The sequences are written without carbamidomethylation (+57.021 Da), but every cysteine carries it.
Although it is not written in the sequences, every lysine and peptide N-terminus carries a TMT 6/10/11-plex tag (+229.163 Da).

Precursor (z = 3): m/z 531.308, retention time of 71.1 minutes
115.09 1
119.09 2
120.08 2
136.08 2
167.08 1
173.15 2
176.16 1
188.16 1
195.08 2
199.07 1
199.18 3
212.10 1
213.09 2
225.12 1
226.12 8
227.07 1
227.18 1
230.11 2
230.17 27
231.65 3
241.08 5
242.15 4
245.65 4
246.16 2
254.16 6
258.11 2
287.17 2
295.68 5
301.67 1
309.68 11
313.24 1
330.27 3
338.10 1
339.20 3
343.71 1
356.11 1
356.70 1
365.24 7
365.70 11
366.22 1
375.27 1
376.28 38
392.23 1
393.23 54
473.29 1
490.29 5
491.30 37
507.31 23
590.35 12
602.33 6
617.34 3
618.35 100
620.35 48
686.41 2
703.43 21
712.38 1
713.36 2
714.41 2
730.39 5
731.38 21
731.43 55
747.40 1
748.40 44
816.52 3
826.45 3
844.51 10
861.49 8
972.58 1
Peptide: YPQLLQEDK (very strong, 99%)
Modifications: only the fixed ones
Theoretical neutral mass: 1590.9023 Da
Matched intensity: 84%
Backbone bonds with an ion: 8 of 8
From protein: Small ribosomal subunit protein uS3 (rpsC, Q31L13)
Location: 29-37
Observed mass: 1590.902 Da
Residues whose order the peaks leave open: none
What each peak is: y1 = 376.28 | y2 = 491.30 | y2 2+ = 246.16 | y3 = 620.35 | y4 = 748.40 | y5 = 861.49 | b1 = 393.23 | b2 = 490.29 | b3 = 618.35 | b4 = 731.43 | b5 = 844.51 | b6 = 972.58 | y2-H2O = 473.29 | y3-H2O = 602.33 | y3-H2O 2+ = 301.67 | y4-H2O = 730.39 | y4-NH3 = 731.38 | y4-H2O 2+ = 365.70 | b4-NH3 = 714.41 | a1 = 365.24 | a3 = 590.35 | a4 = 703.43 | a5 = 816.52 | int LL-CO = 199.18 | int PQ = 226.12 | int LL = 227.18 | int QE-CO = 230.11 | int QL = 242.15 | int QE = 258.11 | int PQL = 339.20 | Y immonium = 136.08 | tag ion = 230.17

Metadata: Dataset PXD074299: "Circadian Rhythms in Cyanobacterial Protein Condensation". Sample organism: Synechococcus elongatus PCC 7942 = FACHB-805. Conditions of this sample: strain: PCC 7942; time: dawn; extract: soluble supernatant fraction. The enzyme used for digestion was trypsin. For these measurements the instrument was Orbitrap Fusion Lumos and fragmentation was done by HCD.